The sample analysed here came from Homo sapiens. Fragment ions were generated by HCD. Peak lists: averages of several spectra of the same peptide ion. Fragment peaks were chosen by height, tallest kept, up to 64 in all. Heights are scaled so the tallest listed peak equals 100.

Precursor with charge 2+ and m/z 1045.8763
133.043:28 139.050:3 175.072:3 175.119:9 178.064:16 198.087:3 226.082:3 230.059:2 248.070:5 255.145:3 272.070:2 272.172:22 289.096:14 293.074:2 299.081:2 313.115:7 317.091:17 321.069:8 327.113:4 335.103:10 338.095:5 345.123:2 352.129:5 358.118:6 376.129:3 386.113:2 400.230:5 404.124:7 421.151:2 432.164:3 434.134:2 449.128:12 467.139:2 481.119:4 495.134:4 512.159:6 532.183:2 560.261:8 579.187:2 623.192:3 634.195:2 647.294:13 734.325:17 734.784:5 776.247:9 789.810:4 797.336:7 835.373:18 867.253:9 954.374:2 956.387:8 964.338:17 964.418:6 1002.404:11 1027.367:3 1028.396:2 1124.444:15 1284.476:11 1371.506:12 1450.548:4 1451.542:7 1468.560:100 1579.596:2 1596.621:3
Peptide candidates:
1. SSC[Carbamidomethyl]C[Carbamidomethyl]QPSC[Carbamidomethyl]C[Carbamidomethyl]ETSSC[Carbamidomethyl]QPR (firm, 99%)
Elemental formula: C75H123N27O33S5; Calculated mass: 2089.7380 Da; Cleavages seen: 15 of 16; Protein: Keratin-associated protein 1-1 (KRTAP1-1, Q07627); Residues: 22-38; Species: Homo sapiens; Order not shown by the fragments: none
Matched peaks: 175.12 y_1, 272.17 y_2, 400.23 y_3, 560.26 y_4, 647.29 y_5, 734.33 y_6, 835.37 y_7, 964.42 y_8, 1124.44 y_9, 1284.48 y_10, 1371.51 y_11, 1468.56 y_12, 734.78 y_12 2+, 1596.62 y_13, 175.07 b_2, 335.10 b_3, 495.13 b_4, 623.19 b_5, 255.15 y_2-NH3, 1450.55 y_12-H2O, 1451.54 y_12-NH3, 1579.60 y_13-NH3, 789.81 y_13-H2O 2+, 317.09 b_3-H2O, 467.14 a_4, 230.06 internal SC[Carbamidomethyl]-H2O, 248.07 internal SC[Carbamidomethyl], 289.10 internal C[Carbamidomethyl]Q, 293.07 internal C[Carbamidomethyl]C[Carbamidomethyl]-CO, 321.07 internal C[Carbamidomethyl]C[Carbamidomethyl], 327.11 internal PSC[Carbamidomethyl]-H2O, 345.12 internal PSC[Carbamidomethyl], 358.12 internal SC[Carbamidomethyl]Q-H2O, 376.13 internal SC[Carbamidomethyl]Q, 449.13 internal C[Carbamidomethyl]C[Carbamidomethyl]Q, 634.20 internal PSC[Carbamidomethyl]C[Carbamidomethyl]E, 133.04 imm(C(cam))